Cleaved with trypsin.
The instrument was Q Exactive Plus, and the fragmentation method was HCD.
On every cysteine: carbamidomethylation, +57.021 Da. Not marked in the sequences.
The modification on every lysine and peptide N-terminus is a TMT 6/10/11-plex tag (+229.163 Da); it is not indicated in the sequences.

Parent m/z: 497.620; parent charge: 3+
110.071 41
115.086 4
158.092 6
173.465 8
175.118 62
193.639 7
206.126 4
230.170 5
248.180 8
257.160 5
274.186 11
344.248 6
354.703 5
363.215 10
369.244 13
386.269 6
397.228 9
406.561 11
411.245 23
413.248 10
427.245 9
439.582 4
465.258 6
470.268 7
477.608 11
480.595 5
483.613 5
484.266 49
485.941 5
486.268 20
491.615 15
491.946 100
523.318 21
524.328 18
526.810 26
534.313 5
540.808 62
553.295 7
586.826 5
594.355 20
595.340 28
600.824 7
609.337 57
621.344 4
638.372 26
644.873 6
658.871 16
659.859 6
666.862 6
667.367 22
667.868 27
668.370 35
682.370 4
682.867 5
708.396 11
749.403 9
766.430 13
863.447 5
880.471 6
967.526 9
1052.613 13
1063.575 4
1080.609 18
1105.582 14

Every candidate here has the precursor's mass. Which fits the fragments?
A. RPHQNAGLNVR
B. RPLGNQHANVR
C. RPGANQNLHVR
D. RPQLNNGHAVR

Candidate C.

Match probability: 0.99
Ion assignments: 110.071 -> immonium H | 158.092 -> y1-NH3 | 175.118 -> y1 | 193.639 -> b1++ | 206.126 -> y3++ | 230.170 -> tag ion | 257.160 -> y2-NH3 | 274.186 -> y2 | 354.703 -> b5-NH3++ | 363.215 -> b5++ | 386.269 -> b1 | 411.245 -> y3 | 427.245 -> b6++ | 484.266 -> b7++ | 491.615 -> precursor-H2O+++ | 491.946 -> precursor-NH3+++ | 523.318 -> b3-NH3 | 524.328 -> y4 | 540.808 -> b8++ | 553.295 -> y10++ | 594.355 -> b4-NH3 | 600.824 -> b9-NH3++ | 609.337 -> b9++ | 621.344 -> y5-NH3 | 638.372 -> y5 | 658.871 -> b10++ | 708.396 -> b5-NH3 | 749.403 -> y6-NH3 | 766.430 -> y6 | 863.447 -> y7-NH3 | 880.471 -> y7 | 967.526 -> b7 | 1052.613 -> a8 | 1063.575 -> b8-NH3 | 1080.609 -> b8 | 1105.582 -> y10